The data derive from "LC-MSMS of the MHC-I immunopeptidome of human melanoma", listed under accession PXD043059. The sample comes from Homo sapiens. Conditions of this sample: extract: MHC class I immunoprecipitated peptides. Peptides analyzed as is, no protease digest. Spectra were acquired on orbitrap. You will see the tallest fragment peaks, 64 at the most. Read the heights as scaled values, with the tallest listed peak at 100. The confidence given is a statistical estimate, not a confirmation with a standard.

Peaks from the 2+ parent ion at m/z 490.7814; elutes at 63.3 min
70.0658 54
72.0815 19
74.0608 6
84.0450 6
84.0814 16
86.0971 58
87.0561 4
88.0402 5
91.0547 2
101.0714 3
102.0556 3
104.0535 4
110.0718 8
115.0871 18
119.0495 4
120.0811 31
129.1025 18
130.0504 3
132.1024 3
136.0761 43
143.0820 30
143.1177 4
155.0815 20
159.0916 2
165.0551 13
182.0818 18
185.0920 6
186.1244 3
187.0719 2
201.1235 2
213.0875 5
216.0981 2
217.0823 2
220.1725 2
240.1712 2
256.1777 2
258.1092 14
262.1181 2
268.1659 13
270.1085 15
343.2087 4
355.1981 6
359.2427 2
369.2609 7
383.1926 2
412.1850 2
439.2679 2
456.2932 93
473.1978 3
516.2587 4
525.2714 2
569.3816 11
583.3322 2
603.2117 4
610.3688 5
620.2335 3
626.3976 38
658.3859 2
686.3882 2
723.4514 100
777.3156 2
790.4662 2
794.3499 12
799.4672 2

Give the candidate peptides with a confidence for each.
* AADPGLPARL, probability 99%

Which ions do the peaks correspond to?
132.1024 [y1], 359.2427 [y3], 456.2932 [y4], 569.3816 [y5], 626.3976 [y6], 723.4514 [y7], 143.0820 [b2], 258.1092 [b3], 412.1850 [b5], 525.2714 [b6], 439.2679 [y4-NH3], 115.0871 [a2], 155.0815 [internal PG], 185.0920 [internal DP-CO], 187.0719 [internal AD], 213.0875 [internal DP], 268.1659 [internal PGL], 270.1085 [internal DPG], 383.1926 [internal DPGL], 70.0658 [imm(P)], 86.0971 [imm(L/I)], 88.0402 [imm(D)]

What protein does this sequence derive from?
Protein HGH1 homolog (HGH1, Q9BTY7), residues 100 to 109.

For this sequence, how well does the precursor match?
Calc. m/z 490.7798, error +3.2 ppm.

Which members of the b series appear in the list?
b2, b3, b5 and b6.